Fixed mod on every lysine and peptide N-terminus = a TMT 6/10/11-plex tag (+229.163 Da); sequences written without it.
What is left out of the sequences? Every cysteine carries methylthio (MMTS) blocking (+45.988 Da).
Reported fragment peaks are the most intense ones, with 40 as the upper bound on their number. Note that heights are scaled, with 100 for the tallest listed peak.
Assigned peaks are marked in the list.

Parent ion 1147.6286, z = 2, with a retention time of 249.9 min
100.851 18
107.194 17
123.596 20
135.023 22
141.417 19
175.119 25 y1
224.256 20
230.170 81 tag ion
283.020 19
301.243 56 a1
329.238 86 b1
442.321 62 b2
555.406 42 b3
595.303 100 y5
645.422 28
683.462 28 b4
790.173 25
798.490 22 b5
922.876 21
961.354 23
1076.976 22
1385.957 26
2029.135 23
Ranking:
1. VILQDFTGVPSVVDFAAMR, fairly confident, 90%
Elemental formula: C102[13C]4H169N24[15N]O29S; Monoisotopic mass: 2293.2343 Da; Precursor error: +3.6 ppm; Explained intensity: 62%; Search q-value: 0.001; From protein: Cytoplasmic aconitate hydratase (ACO1, Q01059); Residues: 83-101; Precursor neutral mass: 2293.243 Da

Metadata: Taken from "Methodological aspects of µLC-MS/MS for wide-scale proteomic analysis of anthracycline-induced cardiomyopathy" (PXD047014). Source species: Oryctolagus cuniculus. Sample details: strain: New Zealand White; material: left ventricular myocardium; tmt channels: daunorubicin-treated and saline control, 3 animals each. Protease used: trypsin. Instrument: Q Exactive (fragmentation by HCD).